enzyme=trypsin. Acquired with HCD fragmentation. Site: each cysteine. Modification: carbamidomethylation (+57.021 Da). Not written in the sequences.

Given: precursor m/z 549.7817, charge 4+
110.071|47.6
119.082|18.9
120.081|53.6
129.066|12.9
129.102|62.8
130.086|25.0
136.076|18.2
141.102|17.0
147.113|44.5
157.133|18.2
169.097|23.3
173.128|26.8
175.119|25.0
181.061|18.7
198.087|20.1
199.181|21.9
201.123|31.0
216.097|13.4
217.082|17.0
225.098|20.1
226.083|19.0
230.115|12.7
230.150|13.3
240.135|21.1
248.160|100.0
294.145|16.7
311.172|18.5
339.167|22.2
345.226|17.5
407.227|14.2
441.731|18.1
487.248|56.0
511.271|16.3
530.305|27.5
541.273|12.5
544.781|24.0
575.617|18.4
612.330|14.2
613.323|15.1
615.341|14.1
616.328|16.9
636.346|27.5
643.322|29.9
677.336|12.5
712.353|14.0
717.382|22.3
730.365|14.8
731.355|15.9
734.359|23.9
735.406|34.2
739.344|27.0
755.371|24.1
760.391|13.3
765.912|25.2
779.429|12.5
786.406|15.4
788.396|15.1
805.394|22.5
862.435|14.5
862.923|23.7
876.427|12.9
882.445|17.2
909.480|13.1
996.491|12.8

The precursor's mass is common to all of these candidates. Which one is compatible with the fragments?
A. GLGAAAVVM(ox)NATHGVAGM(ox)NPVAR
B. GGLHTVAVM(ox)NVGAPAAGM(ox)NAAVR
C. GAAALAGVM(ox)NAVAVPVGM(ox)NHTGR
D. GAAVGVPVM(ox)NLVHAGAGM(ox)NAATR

GGLHTVAVM(ox)NVGAPAAGM(ox)NAAVR, listed as B. Matching b and y ions: 4 for A, 16 for B, 2 for C and 2 for D.

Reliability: 99%
Matched peaks:
110.071	immonium H
175.119	y1
240.135	internal-APA
311.172	internal-APAA
339.167	y6²⁺
345.226	y3
441.731	b9²⁺
487.248	y10²⁺
530.305	y5
636.346	b7
677.336	y6
731.355	y15²⁺
734.359	y7
735.406	b8
760.391	b17²⁺
805.394	y8
876.427	y9
882.445	b9
996.491	b10